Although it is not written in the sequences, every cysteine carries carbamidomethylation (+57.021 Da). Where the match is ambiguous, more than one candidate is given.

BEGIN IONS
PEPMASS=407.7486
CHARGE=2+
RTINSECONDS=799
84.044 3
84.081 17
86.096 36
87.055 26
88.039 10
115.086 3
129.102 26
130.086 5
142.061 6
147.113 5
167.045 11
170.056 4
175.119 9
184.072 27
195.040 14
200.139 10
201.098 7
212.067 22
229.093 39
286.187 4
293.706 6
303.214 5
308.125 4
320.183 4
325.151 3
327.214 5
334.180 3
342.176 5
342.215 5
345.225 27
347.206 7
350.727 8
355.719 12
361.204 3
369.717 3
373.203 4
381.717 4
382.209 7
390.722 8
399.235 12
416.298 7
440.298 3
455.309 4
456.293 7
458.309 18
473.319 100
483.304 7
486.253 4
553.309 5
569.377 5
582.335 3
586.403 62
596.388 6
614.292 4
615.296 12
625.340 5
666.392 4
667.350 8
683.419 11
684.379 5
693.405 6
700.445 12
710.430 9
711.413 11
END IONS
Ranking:
* NNLGLRK (99%)
Formula: C34H63N13O10
Precursor mass error: +0.7 ppm
Intensity explained: 60%
Bonds covered: 6 of 6
Measured neutral mass: 813.483 Da
Order taken from the database: none
Peak assignments:
imm(K-17)	84.08
imm(L/I)	86.10
a1	87.06
y1-18	129.10
y1-17	130.09
y1	147.11
a2	201.10
b2-17	212.07
b2	229.09
y2-17	286.19
y5(2+)	293.71
y2	303.21
b3-17	325.15
internal GLR	327.21
b3	342.18
y6-17(2+)	342.22
y6(2+)	350.73
precursor-17(2+)	399.24
y3	416.30
internal LGLR	440.30
y4-18	455.31
y4-17	456.29
y4	473.32
y5-17	569.38
y5	586.40
y6-17	683.42
y6	700.45

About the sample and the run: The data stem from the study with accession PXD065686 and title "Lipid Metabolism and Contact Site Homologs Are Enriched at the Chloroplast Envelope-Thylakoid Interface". Material from Lathyrus oleraceus was analysed. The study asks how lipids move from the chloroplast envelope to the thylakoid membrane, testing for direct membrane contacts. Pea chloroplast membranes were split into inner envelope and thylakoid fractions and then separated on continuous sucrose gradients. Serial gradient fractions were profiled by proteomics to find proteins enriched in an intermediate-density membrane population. Experimental condition: material: chloroplast membrane fraction; extract: sucrose gradient membrane fraction, in-gel tryptic digest. For digestion, trypsin was used. Instrument = Orbitrap Eclipse.